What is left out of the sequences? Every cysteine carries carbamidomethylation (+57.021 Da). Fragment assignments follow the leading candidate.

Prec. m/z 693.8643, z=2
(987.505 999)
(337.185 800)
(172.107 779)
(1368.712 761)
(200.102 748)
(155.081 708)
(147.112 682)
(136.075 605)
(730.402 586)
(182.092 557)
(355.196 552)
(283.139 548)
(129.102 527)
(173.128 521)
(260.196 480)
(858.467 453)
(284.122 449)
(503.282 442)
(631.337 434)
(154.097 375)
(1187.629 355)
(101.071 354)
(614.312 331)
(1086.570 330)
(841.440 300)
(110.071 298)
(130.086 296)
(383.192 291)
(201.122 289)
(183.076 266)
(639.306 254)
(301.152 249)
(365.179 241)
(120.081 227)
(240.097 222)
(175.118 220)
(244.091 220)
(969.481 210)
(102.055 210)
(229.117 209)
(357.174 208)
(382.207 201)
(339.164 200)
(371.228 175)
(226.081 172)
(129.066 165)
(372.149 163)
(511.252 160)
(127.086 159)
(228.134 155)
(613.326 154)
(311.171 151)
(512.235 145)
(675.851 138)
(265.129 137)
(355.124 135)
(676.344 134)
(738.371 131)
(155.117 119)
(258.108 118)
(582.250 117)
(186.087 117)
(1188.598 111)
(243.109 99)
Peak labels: 101.071 a1; 102.055 Imm-E; 129.102 y1-H2O; 130.086 y1-NH3; 147.112 y1; 172.107 a2; 173.128 int TV-CO; 182.092 b2-H2O; 183.076 b2-NH3; 200.102 b2; 201.122 int TV; 226.081 int NE-H2O; 228.134 int QV; 229.117 int VE; 240.097 int EQ-H2O; 243.109 int QN; 244.091 int NE; 258.108 int EQ; 260.196 y2; 283.139 b3-H2O; 284.122 b3-NH3; 301.152 b3; 339.164 int VEQ-H2O; 357.174 int VEQ; 371.228 y3-H2O; 372.149 int QNE; 382.207 b4-H2O; 383.192 b4-NH3; 503.282 y4; 511.252 b5-H2O; 512.235 b5-NH3; 613.326 y5-H2O; 614.312 y5-NH3; 631.337 y5; 639.306 b6-H2O; 730.402 y6; 738.371 b7-H2O; 841.440 y7-NH3; 858.467 y7; 969.481 y8-H2O; 987.505 y8; 1086.570 y9; 1187.629 y10
Rank 1: QATVEQVQNELK [near certain]
Elemental formula: C58H99N17O22 | Theoretical neutral mass: 1385.7151 Da | Precursor error: -0.7 ppm | Explained intensity: 70% | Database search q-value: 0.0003 | Order not shown by the fragments: Q1-A2, N9-E10

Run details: Proteolysis was carried out with trypsin. These spectra were measured on Q Exactive. Note that fragments of known charge are reported as if singly charged.